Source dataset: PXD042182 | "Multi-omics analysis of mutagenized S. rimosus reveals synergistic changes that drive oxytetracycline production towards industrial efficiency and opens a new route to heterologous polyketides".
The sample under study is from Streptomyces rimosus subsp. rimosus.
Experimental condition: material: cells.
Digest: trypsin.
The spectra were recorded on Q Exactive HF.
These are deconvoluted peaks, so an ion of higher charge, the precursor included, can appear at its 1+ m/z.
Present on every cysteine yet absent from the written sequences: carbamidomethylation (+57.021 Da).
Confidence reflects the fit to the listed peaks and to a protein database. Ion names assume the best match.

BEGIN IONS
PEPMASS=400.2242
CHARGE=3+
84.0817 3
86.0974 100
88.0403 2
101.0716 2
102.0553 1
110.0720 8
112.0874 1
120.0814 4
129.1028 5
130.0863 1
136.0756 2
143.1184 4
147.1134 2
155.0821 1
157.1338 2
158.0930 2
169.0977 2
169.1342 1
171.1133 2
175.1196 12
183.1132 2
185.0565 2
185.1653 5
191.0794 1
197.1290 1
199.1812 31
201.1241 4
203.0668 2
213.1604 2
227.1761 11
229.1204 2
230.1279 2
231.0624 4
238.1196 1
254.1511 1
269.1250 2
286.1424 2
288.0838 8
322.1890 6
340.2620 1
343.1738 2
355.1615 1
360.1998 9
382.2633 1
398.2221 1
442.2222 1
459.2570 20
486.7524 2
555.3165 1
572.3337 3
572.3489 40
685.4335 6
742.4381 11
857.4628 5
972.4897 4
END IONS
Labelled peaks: 175.1196 (y1 +R), 322.1890 (y2 +F), 230.1279 (y3(2+) +H), 572.3337 (y4 +L), 742.4381 (y6 +GL), 857.4628 (y7 +D), 972.4897 (y8 +D), 486.7524 (y8(2+)), 227.1761 (b2 +LL), 158.0930 (y1-17), 442.2222 (y3-17), 199.1812 (a2), 143.1184 (internal GL-28), 171.1133 (internal GL), 201.1241 (internal LD-28), 203.0668 (internal DD-28), 229.1204 (internal LD), 231.0624 (internal DD), 286.1424 (internal DGL), 288.0838 (internal DDG), 398.2221 (internal LHF), 86.0974 (imm. L/I), 88.0403 (imm. D), 110.0720 (imm. H), 112.0874 (imm. R-17), 120.0814 (imm. F)
Top candidate: LLDDGLLHFR
Est. probability: 99%
Modified residues: none | Chemical formula: C55H87N15O15 | Calculated monoisotopic mass: 1197.6506 Da | Bonds covered: 7 of 9 | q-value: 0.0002 | Source protein: Glycosyltransferase EpsJ (epsJ1, A0ABY3YZI3) | Location: 170-179 | Species: Streptomyces rimosus | Observed mass: 1197.651 Da | Residues whose order the peaks leave open: G5-L6